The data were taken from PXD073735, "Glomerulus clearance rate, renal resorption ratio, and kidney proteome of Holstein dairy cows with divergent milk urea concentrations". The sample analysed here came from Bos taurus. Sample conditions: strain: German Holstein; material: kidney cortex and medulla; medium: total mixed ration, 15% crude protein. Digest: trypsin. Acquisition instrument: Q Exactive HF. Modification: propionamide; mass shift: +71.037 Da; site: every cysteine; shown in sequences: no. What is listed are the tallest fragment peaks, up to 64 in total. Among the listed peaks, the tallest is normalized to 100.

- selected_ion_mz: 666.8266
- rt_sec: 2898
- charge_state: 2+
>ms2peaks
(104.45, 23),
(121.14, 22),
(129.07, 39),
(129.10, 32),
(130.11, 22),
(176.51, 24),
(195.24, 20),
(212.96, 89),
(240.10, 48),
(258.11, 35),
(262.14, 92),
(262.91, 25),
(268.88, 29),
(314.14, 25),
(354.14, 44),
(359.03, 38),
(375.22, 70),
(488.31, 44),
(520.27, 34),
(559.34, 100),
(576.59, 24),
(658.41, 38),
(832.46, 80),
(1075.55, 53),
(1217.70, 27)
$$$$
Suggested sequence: EQNECVALLDK
P(correct): 99%
Mods: only the fixed ones
Error: -0.4 ppm
Explained intensity: 59%
Neutral mass: 1331.639 Da
Annotation: 262.14 is y2; 375.22 is y3; 488.31 is y4; 559.34 is y5; 658.41 is y6; 832.46 is y7; 1075.55 is y9; 258.11 is b2; 129.10 is y1-H2O; 240.10 is b2-H2O; 354.14 is b3-H2O